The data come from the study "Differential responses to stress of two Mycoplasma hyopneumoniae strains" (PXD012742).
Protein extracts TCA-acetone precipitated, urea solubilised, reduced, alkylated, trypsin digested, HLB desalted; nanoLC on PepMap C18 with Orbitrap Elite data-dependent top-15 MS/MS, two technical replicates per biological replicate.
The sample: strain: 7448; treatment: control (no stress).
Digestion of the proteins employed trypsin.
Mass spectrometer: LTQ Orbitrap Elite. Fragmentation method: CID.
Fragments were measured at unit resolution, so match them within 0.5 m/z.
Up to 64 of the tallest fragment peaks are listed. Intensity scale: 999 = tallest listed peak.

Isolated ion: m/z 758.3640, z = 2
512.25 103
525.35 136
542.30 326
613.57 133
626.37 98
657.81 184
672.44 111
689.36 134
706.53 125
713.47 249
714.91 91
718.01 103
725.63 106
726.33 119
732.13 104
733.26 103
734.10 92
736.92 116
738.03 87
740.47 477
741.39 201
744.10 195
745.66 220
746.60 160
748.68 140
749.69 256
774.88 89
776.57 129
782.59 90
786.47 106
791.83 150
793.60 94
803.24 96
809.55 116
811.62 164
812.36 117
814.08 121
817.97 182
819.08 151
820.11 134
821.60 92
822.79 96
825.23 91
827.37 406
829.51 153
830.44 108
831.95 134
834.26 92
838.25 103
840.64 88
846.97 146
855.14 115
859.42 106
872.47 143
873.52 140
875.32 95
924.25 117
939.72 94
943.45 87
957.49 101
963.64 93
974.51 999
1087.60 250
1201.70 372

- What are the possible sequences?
  * NSLNIFNSNFSMK: very strong, 99%

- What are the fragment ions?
  512.25 [y(4)]; 525.35 [b(5)-NH3]; 542.30 [b(5)]; 626.37 [y(5)]; 672.44 [b(6)-NH3]; 689.36 [b(6)]; 713.47 [y(6)]; 749.69 [precursor-H2O(2+)]; 786.47 [b(7)-NH3]; 827.37 [y(7)]; 872.47 [b(8)-H2O]; 974.51 [y(8)]; 1087.60 [y(9)]; 1201.70 [y(10)]

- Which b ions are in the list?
  b5 and b6.

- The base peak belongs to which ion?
  m/z 974.51 corresponds to y(8), i.e. the last 8 residues (FNSNFSMK), charge 1+.

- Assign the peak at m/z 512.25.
  Peak m/z 512.25 -> y(4): the last 4 residues (FSMK), charge 1+.